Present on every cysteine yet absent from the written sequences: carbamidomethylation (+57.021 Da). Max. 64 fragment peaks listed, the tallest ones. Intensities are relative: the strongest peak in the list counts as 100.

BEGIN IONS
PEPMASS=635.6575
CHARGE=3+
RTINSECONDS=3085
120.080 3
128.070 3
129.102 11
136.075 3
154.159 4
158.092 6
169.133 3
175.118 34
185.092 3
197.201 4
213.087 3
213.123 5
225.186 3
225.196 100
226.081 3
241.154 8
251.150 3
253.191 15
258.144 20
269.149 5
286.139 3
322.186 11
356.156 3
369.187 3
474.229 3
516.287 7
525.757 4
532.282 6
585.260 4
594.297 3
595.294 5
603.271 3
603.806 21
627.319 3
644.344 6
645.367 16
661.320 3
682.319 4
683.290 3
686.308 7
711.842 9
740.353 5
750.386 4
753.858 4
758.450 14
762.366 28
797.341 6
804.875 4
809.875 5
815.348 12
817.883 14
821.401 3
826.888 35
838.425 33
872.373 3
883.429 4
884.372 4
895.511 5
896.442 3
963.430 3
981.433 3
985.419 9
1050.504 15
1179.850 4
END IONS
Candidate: [Delta:H(2)C(2)]-LLETTDRPDGHQNNLR
Match confidence: moderate
Ion assignments:
225.196  a2+
826.888  y14++
175.118  y1+
838.425  y7+
762.366  y13++
603.806  y10++
1050.504  y9+
253.191  b2+
817.883  y14-H2O++
711.842  y12++
516.287  y4+
644.344  y5+
158.092  y1-NH3+
595.294  y10-NH3++
753.858  y13-NH3++
525.757  y9++
883.429  y15++
821.401  y7-NH3+
213.087  int. PD
661.320  y11++
369.187  int. DRP
474.229  int. TTDR
627.319  y5-NH3+
185.092  int. PD-CO

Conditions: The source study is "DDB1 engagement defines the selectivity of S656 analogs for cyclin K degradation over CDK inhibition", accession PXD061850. The sample originates from Homo sapiens. The sample: strain: OCI-AML5; material: cells. Proteolysis: trypsin. Spectra from Q Exactive HF, fragmentation method HCD.